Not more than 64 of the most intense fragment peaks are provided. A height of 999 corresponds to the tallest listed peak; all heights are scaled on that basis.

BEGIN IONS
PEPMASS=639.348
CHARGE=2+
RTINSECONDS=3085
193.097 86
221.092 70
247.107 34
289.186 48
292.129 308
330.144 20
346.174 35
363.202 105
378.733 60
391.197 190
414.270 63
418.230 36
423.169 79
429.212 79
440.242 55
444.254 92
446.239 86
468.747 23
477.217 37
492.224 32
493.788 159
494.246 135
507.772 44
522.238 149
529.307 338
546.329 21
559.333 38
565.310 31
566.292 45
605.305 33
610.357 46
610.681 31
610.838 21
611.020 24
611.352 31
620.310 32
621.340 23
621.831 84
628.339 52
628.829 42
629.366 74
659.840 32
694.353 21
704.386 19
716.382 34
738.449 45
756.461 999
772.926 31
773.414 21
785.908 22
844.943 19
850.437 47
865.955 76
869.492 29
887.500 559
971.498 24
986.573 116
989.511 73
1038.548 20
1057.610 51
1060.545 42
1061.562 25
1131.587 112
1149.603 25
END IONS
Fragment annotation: 289.186 -> y(3)+ | 418.230 -> y(4)+ | 546.329 -> y(5)+ | 756.461 -> y(7)+ | 378.733 -> y(7)++ | 887.500 -> y(8)+ | 444.254 -> y(8)++ | 986.573 -> y(9)+ | 493.788 -> y(9)++ | 1057.610 -> y(10)+ | 529.307 -> y(10)++ | 610.838 -> y(11)++ | 221.092 -> b(2)+ | 292.129 -> b(3)+ | 391.197 -> b(4)+ | 522.238 -> b(5)+ | 989.511 -> b(9)+ | 1060.545 -> b(10)+ | 1131.587 -> b(11)+ | 566.292 -> b(11)++ | 738.449 -> y(7)-H2O+ | 869.492 -> y(8)-H2O+ | 971.498 -> b(9)-H2O+ | 193.097 -> a(2)+ | 363.202 -> a(4)+ | 494.246 -> a(5)+ | 610.357 -> internal-PIKEAA
Shortlist:
#1 GYAVMPIKEAAK - secure, 99%
Calculated monoisotopic mass: 1276.6849 Da
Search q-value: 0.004

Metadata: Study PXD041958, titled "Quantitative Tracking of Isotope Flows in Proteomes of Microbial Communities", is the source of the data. Sample details: organism: acid mine drainage microbial community; material: biofilm; time: time point 0; setting: laboratory bioreactor, 40 °C, aerobic. Protease for the digest: trypsin. The spectra come from LTQ Orbitrap Velos, and fragmentation was by CID.